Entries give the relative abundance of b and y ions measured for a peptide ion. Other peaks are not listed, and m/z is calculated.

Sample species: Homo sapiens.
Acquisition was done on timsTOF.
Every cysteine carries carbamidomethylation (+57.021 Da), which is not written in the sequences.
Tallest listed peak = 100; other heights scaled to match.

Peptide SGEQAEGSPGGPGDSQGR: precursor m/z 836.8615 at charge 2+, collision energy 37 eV
232.140	19	y2
274.103	53	b3
360.199	43	y3
402.162	40	b4
447.231	58	y4
473.199	70	b5
562.258	27	y5
602.242	65	b6
619.279	44	y6
659.263	23	b7
716.332	37	y7
746.295	84	b8
773.354	43	y8
830.375	26	y9
843.348	31	b9
900.369	48	b10
927.428	100	y10
957.391	13	b11
1014.460	16	y11
1071.481	89	y12
1111.465	14	b13
1200.524	57	y13
1226.492	14	b14
1271.561	21	y14
1399.620	21	y15
1441.583	33	b16
1498.604	15	b17

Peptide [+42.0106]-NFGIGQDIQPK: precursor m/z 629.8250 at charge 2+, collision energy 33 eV
244.166	31	y2
304.129	27	b2
361.151	42	b3
372.224	26	y3
474.235	25	b4
485.308	37	y4
600.335	22	y5
728.394	38	y6
785.415	100	y7
887.426	20	b8
898.499	61	y8
955.521	90	y9
1102.589	28	y10

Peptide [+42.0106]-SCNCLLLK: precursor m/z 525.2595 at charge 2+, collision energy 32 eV
260.197	39	y2
290.081	63	b2
373.281	76	y3
404.123	68	b3
486.365	24	y4
564.154	19	b4
646.396	13	y5
677.238	25	b5
760.439	100	y6
790.322	28	b6
903.406	30	b7
920.469	15	y7

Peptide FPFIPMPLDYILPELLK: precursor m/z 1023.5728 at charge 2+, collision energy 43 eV
245.128	87	b2
392.197	100	b3
505.281	57	b4
599.376	76	y5
733.374	44	b6
943.511	32	b8
1541.865	51	y13

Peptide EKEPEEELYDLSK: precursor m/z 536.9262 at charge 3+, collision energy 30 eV
234.145	56	y2
258.145	83	b2
347.229	67	y3
436.188	51	b7++
462.256	71	y4
484.240	44	b4
613.283	29	b5
625.319	51	y5
738.403	100	y6
742.325	49	b6
867.446	38	y7
871.368	35	b7
984.452	25	b8
996.488	34	y8

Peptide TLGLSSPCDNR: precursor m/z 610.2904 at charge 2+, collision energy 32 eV
215.139	15	b2
272.160	21	b3
289.162	14	y2
385.245	18	b4
472.277	16	b5
559.309	24	b6
564.219	18	y4
661.272	73	y5
748.304	43	y6
816.392	22	b8
835.336	100	y7
931.419	8	b9
948.420	17	y8
1005.442	52	y9
1118.526	11	y10

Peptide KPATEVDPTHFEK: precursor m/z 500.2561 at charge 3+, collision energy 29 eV
226.155	19	b2
264.145	17	b5++
297.192	29	b3
371.193	37	b7++
379.695	100	y6++
398.240	61	b4
423.224	39	y3
437.209	37	y7++
527.282	30	b5
551.264	52	y9++
560.283	55	y4
601.788	45	y10++
612.306	46	b11++
626.351	14	b6
637.307	77	y11++
661.330	30	y5
676.828	20	b12++
685.833	60	y12++
741.378	38	b7
758.383	44	y6
873.410	58	y7
939.478	17	b9
972.479	36	y8
1101.521	28	y9
1273.606	16	y11

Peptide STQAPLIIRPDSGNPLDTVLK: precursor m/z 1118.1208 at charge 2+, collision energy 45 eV
260.197	43	y2
359.265	50	y3
460.313	30	y4
485.235	63	b5
575.340	42	y5
598.320	53	b6
785.477	50	y7
824.488	39	b8
980.589	71	b9
1043.573	28	y10
1192.668	25	b11
1450.765	23	b14
1660.902	100	b16

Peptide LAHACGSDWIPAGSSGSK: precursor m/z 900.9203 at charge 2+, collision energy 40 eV
378.198	70	y4
393.224	100	b4
522.252	41	y6
553.255	93	b5
593.289	65	y7
690.342	88	y8
697.309	48	b7
803.426	62	y9
812.336	70	b8
989.505	71	y10
998.415	27	b9
1111.499	27	b10

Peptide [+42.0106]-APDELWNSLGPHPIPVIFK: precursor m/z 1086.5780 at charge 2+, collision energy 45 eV
407.265	58	y3
455.177	85	b4
754.341	68	b6
1068.500	55	b9
1104.656	28	y10
1125.521	100	b10
1359.633	50	b12
1569.770	23	b14

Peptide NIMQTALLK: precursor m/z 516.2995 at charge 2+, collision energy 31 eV
260.197	18	y2
444.318	18	y4
545.366	26	y5
659.318	21	b6
772.402	20	b7
804.465	100	y7
885.486	17	b8
917.549	18	y8

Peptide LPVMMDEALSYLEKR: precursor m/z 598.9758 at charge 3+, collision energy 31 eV
432.257	79	y3
545.341	46	y4
572.294	39	b5
612.317	81	y10++
687.320	38	b6
708.404	47	y5
792.892	100	y13++
795.436	97	y6
887.400	72	b8
908.520	60	y7
1354.667	55	y11

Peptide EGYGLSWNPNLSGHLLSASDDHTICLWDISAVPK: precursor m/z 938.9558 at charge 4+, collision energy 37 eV
244.166	31	y2
343.234	47	y3
350.135	45	b3
407.156	43	b4
414.271	30	y4
501.303	44	y5
520.240	79	b5
607.272	52	b6
614.387	30	y6
729.414	40	y7
756.847	54	b14++
770.403	45	y13++
793.352	29	b7
813.389	67	b15++
827.917	100	y14++
907.394	42	b8
913.447	47	b17++
915.493	30	y8
928.946	19	y16++
948.966	59	b18++
1004.447	33	b9
1007.981	30	y18++
1028.578	15	y9
1064.523	41	y19++
1118.490	70	b10
1121.065	60	y20++
1176.038	38	b22++
1188.608	40	y10
1189.594	33	y21++
1218.105	33	y22++
1231.574	33	b11
1261.621	39	y23++
1419.661	48	b26++
1423.711	35	y26++